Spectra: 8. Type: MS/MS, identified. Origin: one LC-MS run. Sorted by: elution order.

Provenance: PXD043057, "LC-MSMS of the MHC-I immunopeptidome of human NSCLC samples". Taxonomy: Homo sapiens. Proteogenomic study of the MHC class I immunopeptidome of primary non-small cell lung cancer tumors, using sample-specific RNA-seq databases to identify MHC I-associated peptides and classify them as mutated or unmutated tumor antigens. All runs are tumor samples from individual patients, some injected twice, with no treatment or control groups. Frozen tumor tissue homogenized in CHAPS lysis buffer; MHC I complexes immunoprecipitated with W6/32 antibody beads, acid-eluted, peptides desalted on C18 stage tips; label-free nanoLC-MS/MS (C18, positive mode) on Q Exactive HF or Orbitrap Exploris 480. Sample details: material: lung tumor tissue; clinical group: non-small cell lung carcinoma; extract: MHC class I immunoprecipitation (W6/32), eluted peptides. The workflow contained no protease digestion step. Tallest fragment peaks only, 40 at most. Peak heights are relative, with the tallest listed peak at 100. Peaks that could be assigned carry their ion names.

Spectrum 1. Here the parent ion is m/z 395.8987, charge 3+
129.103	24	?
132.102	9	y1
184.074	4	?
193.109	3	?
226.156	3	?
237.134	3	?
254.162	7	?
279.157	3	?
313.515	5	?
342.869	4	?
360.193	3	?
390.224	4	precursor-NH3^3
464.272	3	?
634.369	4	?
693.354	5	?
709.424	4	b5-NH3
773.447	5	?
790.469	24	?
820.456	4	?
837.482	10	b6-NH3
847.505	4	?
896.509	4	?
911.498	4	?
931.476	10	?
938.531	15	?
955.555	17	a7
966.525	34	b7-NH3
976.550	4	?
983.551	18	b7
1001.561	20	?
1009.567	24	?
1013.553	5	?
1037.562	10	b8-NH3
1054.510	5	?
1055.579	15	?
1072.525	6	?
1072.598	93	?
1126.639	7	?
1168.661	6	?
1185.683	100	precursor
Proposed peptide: RRKERQEAL - 0.90

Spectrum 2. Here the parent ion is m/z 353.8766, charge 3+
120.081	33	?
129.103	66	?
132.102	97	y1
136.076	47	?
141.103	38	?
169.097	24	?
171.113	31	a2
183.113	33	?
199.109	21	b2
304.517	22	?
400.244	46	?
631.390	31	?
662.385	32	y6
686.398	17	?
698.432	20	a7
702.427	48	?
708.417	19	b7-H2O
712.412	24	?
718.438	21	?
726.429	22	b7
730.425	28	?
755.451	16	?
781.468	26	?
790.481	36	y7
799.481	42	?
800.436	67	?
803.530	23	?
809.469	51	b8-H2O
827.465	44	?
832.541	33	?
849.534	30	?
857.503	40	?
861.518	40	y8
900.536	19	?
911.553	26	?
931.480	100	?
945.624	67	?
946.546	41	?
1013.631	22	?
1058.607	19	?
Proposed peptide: TPAKARTTTL - 0.99

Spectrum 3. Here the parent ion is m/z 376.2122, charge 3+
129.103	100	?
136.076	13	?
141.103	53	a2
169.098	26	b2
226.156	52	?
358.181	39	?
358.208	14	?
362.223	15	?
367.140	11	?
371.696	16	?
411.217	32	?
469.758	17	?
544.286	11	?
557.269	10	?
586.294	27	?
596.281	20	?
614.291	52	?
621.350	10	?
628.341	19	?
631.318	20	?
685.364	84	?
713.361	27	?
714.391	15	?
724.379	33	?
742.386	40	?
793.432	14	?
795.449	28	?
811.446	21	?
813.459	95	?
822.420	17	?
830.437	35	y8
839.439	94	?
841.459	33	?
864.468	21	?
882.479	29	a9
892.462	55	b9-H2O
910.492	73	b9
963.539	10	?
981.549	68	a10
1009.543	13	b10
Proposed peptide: APKGPSRESVV - 0.90

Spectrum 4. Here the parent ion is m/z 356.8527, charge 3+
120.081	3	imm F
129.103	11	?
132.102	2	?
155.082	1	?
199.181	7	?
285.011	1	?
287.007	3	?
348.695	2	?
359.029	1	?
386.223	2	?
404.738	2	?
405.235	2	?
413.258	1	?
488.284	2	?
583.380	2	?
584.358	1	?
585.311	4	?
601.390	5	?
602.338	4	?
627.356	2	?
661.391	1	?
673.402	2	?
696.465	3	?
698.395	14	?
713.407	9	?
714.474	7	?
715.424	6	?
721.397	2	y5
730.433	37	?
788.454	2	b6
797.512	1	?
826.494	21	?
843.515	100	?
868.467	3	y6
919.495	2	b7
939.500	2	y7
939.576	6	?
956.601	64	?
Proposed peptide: EAFRKRMM - 0.90

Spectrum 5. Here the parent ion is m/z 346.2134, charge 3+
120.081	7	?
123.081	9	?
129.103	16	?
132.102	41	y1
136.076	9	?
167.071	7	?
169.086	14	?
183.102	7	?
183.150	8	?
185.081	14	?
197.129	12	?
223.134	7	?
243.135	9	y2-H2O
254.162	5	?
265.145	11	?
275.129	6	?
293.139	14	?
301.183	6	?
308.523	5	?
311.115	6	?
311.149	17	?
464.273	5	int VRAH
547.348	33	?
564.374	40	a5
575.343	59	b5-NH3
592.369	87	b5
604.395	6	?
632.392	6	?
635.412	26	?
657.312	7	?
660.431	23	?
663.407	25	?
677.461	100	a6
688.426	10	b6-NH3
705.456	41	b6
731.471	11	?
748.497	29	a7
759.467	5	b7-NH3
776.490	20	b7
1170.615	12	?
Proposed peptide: KVRAHLAEL - 0.99

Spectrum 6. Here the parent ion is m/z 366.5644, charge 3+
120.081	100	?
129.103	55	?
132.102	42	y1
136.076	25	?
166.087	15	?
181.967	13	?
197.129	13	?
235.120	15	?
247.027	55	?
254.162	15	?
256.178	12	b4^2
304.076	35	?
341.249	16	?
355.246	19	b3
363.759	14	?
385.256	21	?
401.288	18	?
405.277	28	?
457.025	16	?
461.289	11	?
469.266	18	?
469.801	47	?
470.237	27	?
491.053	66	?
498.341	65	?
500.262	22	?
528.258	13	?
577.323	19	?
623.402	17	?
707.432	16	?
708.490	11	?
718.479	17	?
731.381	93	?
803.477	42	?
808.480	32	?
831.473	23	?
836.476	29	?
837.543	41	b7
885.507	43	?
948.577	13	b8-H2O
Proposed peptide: VVRRVVQEL - 0.90

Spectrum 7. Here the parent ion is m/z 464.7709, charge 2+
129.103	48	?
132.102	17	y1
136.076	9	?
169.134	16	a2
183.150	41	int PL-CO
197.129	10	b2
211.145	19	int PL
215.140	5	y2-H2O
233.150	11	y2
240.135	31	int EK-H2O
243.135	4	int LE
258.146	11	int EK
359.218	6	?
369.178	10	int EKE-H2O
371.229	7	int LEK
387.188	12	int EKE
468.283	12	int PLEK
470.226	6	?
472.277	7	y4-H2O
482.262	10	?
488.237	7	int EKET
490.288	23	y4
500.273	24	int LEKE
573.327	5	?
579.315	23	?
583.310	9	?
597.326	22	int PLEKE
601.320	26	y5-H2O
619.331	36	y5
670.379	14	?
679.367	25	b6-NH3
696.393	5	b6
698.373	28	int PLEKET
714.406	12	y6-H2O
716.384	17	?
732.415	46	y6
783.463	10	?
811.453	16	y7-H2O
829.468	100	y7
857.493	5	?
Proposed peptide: VPLEKETL - 0.99

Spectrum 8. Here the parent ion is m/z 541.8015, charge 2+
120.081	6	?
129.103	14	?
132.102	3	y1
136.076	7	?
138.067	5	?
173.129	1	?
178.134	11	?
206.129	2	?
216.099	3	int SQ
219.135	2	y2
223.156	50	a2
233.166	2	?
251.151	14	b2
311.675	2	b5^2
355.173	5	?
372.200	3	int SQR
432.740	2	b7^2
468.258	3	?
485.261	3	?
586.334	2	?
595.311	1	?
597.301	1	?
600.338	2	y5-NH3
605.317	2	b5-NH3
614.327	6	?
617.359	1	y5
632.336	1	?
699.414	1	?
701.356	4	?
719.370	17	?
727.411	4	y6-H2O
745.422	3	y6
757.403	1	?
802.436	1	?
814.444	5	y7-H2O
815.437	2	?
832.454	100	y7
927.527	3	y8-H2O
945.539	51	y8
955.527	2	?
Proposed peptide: HISQRLESL - 0.99